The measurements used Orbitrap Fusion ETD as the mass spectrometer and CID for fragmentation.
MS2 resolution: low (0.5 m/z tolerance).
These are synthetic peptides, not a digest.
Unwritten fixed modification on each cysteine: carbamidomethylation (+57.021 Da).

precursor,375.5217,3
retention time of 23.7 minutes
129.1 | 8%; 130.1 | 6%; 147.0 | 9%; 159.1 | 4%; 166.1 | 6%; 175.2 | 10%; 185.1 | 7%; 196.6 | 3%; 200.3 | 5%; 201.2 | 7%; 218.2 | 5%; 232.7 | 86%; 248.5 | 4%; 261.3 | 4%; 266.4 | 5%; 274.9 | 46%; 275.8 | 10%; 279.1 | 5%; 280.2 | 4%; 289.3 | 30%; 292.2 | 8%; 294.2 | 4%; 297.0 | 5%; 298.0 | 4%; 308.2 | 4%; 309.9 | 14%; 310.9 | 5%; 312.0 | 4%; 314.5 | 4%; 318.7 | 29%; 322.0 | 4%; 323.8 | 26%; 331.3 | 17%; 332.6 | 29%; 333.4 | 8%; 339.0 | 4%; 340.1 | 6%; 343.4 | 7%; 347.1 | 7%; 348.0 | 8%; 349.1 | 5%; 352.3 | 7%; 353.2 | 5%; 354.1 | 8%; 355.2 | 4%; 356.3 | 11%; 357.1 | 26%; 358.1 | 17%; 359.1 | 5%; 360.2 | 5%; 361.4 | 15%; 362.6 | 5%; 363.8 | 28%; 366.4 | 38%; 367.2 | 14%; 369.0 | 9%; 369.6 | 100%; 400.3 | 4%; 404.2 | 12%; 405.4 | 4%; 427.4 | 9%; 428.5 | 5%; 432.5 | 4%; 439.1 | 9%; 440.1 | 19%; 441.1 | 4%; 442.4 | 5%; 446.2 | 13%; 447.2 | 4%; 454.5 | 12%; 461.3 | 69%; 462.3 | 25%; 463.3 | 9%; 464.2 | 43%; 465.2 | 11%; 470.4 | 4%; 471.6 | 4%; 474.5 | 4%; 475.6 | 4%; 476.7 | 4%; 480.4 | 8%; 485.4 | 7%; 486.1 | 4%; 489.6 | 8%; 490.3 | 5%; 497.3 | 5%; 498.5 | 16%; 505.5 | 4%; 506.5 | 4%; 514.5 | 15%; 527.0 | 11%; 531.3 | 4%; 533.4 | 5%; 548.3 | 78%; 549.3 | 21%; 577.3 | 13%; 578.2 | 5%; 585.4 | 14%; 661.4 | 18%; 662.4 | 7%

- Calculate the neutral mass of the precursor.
  The calculation (m/z − 1.00728) × 3 returns 1123.543 Da.

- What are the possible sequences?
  {"PGHGDLSGWAK": "99%"}

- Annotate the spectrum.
  prec-H2O(3+) (369.6), b(5)(2+) (232.7), y(5) (548.3), y(4) (461.3), y(5)(2+) (274.9), b(5) (464.2), b(6)(2+) (289.3), b(7)(2+) (332.6), y(4) iso1 (462.3), y(5) iso1 (549.3), y(6) (661.4), y(6)(2+) (331.3), b(8)(2+) (361.4), y(10)(2+) (514.5), b(6) (577.3), b(9)(2+) (454.5), y(3) (404.2), b(5) iso1 (465.2), b(4)(2+) (175.2), y(1) (147.0), y(1)-H2O (129.1), b(3) (292.2), y(6) iso1 (662.4), y(2) (218.2), b(6) iso1 (578.2), W immonium (159.1), y(3) iso1 (405.4)

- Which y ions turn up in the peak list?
  y1, y2, y3, y4, y5, y6 and y10.

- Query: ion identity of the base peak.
  The signal at m/z 369.6 is annotated prec-H2O(3+): the whole peptide after loss of water.

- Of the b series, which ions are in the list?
  b3, b4, b5, b6, b7, b8 and b9.

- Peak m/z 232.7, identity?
  You are looking at b(5)(2+) at m/z 232.7, which corresponds to the first 5 residues (PGHGD), charge 2+.